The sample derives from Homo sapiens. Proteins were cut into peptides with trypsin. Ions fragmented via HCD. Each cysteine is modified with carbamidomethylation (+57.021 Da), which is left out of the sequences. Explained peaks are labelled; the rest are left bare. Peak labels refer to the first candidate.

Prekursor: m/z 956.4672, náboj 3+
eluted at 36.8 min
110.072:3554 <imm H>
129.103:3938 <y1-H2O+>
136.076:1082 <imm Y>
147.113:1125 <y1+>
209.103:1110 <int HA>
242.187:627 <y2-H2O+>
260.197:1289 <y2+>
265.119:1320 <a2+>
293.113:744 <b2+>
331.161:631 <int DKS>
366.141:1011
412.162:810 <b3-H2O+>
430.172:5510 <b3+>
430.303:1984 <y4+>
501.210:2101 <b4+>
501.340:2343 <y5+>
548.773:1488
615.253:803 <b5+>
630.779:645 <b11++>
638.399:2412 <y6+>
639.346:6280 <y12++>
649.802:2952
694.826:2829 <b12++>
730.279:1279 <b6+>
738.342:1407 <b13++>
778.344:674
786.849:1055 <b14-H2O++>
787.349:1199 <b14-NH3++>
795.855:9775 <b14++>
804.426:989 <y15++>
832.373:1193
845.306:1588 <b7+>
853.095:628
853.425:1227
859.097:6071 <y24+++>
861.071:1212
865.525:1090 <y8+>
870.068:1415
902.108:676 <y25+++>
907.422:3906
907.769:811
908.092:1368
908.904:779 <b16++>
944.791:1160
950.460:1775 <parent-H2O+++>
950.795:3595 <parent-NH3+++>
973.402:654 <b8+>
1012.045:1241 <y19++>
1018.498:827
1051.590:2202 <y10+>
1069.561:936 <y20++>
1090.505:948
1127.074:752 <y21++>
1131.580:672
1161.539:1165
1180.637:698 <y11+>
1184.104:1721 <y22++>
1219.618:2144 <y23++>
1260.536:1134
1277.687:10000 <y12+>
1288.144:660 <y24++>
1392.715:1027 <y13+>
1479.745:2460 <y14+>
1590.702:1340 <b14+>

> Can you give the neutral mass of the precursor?
The calculation (m/z − 1.00728) × 3 returns 2866.380 Da.

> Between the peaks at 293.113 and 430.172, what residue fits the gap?
Gap of 137.059 observed, consistent with residue mass 137.059 for histidine (H).

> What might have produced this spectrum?
YEHANDDKSSLKSDPEGENIHAGLLK 99%